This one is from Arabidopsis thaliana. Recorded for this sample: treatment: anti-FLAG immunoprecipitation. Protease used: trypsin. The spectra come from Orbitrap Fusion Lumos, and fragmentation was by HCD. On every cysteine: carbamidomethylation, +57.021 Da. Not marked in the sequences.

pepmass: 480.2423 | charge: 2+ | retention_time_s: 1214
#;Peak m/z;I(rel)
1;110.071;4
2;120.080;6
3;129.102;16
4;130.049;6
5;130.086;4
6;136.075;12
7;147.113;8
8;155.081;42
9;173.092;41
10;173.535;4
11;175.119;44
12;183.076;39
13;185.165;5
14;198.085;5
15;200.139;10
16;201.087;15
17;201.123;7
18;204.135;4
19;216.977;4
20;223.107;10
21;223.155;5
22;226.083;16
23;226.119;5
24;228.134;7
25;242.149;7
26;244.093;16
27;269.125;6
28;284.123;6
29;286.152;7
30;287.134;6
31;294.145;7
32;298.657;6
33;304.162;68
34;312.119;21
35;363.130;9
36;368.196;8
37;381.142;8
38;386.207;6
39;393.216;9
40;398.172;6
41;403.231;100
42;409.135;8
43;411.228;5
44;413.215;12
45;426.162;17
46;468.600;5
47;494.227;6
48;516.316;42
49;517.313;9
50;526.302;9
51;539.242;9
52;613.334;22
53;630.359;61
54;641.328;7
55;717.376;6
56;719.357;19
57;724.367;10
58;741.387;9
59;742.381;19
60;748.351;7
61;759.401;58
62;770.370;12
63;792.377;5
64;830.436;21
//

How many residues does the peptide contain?
Length: 8 residues.

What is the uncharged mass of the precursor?
That works out to 958.470 Da: (m/z − 1.00728) × 2.

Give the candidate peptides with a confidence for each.
EAENIVER
Reliability: near certain
Other candidates: none

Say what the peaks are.
403.231 → y_3
304.162 → y_2
630.359 → y_5
759.401 → y_6
175.119 → y_1
516.316 → y_4
173.092 → a_2
183.076 → b_2-H2O
613.334 → y_5-NH3
830.436 → y_7
312.119 → b_3-H2O
742.381 → y_6-NH3
426.162 → b_4-H2O
226.083 → internal EN-H2O
244.093 → internal EN
201.087 → b_2
200.139 → internal NI-CO
539.242 → b_5-H2O
741.387 → y_6-H2O
286.152 → y_2-H2O
228.134 → internal NI
287.134 → y_2-NH3
386.207 → y_3-NH3

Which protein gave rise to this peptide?
Beta-adaptin-like protein B (BETAB-AD, Q9SUS3), residues 237 to 244; it is shared, with other genes numbering 5.

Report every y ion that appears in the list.
y1, y2, y3, y4, y5, y6 and y7.

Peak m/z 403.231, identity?
The peak at m/z 403.231 is the ion y_3, which here means the last 3 residues (VER), charge 1+.

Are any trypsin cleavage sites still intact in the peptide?
Zero missed sites.